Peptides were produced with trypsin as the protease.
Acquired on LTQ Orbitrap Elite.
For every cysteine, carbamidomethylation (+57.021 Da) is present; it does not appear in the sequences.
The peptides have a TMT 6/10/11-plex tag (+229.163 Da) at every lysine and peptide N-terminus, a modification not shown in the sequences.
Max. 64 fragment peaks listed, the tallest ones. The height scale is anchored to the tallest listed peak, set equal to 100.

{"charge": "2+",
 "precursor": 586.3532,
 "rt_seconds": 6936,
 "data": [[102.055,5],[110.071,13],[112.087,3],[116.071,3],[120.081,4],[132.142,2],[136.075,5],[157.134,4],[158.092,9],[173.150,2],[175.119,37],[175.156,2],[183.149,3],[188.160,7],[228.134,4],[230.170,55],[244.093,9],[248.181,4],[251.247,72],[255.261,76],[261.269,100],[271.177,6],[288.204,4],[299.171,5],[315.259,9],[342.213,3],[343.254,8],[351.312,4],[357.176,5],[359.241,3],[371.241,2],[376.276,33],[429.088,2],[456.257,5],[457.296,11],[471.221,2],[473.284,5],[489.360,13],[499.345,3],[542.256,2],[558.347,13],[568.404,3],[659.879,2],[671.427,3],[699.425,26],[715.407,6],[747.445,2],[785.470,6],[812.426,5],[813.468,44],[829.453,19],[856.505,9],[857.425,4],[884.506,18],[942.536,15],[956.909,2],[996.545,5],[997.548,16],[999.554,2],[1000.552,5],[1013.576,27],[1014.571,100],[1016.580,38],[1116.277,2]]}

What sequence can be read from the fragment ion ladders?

Precursor m/z 586.3532, charge 2+, neutral mass 1170.692 Da.

Reading from the C-terminal end, the y series starts at water plus a proton (19.018):
y1 175.119: +156.101 = R
y2 288.204: +113.085 = L/I
y3 359.241: +71.037 = A
y4 473.284: +114.043 = N
y6 715.407: +242.123 = a gap that fits E + L/I (order open)
y7 829.453: +114.046 = N
Gap from the last y ion to MH+: 342.25 = L/I with the terminal +229.16

Stepping through the b ions from the N-terminus, beginning from a proton (1.007):
b1 343.254: +342.247 = L/I with the terminal +229.16
b2 457.296: +114.042 = N
b4 699.425: +242.129 = a gap that fits E + L/I (order open)
b5 813.468: +114.043 = N
b6 884.506: +71.038 = A
What is left from the last b ion to MH+ less water: 269.18 = a gap that fits L/I + R (order open)

Putting the steps together: LN{242.129}NALR. This is not a full sequence. Read L as L or I.

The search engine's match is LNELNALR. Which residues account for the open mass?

242.129 Da is EL, whose residues add up to 242.127.
Peptide mass: 1170.692 Da (calculated).

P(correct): 0.99
Peaks accounted for: {"175.119": "y1", "288.204": "y2", "359.241": "y3", "473.284": "y4", "715.407": "y6", "829.453": "y7", "343.254": "b1", "457.296": "b2", "699.425": "b4", "813.468": "b5", "884.506": "b6", "158.092": "y1-NH3", "271.177": "y2-NH3", "342.213": "y3-NH3", "456.257": "y4-NH3", "812.426": "y7-NH3", "315.259": "a1", "558.347": "a3", "671.427": "a4", "785.470": "a5", "856.505": "a6", "299.171": "int. LNA", "357.176": "int. NEL", "471.221": "int. NELN", "102.055": "imm E", "112.087": "imm R-NH3", "230.170": "cleaved tag"}